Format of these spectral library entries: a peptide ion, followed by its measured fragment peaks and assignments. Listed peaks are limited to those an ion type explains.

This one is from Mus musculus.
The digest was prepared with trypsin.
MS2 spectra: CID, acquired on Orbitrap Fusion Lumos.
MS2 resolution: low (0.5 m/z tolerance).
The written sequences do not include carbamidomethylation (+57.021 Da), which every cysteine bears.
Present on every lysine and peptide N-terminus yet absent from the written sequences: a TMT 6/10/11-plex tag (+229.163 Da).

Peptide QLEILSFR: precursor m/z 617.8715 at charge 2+
<peaks>
305.1 [87] y2-NH3;
330.2 [92] a1;
358.2 [286] b1;
392.1 [79] y3-NH3;
409.3 [88] y3;
471.3 [141] b2;
504.3 [102] y4-H2O;
505.3 [137] y4-NH3;
572.2 [99] a3;
582.3 [129] b3-H2O;
583.2 [178] b3-NH3;
600.2 [999] b3;
609.0 [580] p-H2O^2;
635.4 [353] y5;
636.3 [141] y5 iso1;
713.4 [429] b4;
714.4 [111] b4 iso1;
764.4 [204] y6;
765.5 [104] y6 iso1;
826.5 [456] b5;
827.6 [120] b5 iso1;
877.5 [360] y7;
878.5 [137] y7 iso1;
895.5 [121] b6-H2O;
913.6 [215] b6;
914.6 [98] b6 iso1;
1042.6 [129] b7-H2O
</peaks>
ID confidence: secure, 99%